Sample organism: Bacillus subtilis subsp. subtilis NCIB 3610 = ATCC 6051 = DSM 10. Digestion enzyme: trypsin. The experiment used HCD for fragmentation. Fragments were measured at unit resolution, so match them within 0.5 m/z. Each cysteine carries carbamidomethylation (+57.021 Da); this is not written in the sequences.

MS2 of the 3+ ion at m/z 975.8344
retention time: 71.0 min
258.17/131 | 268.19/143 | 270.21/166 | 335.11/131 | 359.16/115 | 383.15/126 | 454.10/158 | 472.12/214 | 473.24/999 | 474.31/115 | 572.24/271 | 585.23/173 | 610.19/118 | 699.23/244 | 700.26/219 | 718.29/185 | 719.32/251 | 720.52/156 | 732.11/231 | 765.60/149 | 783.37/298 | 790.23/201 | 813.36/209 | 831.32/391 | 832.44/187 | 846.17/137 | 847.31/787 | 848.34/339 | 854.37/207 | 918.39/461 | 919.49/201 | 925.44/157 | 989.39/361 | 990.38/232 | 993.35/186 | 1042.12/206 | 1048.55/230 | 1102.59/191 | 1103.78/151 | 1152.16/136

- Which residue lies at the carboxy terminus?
  R (arginine).

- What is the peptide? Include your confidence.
  LTAADIFVPGDISSAAFFLAAGAM[Oxidation]VPNSR (0.99)

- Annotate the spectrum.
  473.24 y4 | 847.31 y8 | 918.39 y9 | 831.32 b8 | 989.39 y10 | 848.34 y8+i | 572.24 y5 | 719.32 y6 | 990.38 y10+i | 472.12 b5 | 813.36 y16^2 or b8-H2O | 790.23 y7 | 919.49 y9+i | 1102.59 y11 | 832.44 b8+i | 585.23 b6 | 454.10 b5-H2O | 1103.78 y11+i | 765.60 b16^2 | 258.17 a3 | 359.16 y3-NH3 | 474.31 y4+i

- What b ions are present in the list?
  b5, b6, b8 and b16.

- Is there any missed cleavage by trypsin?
  None were missed.

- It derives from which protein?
  3-phosphoshikimate 1-carboxyvinyltransferase (aroA, P20691), residues 220 to 248.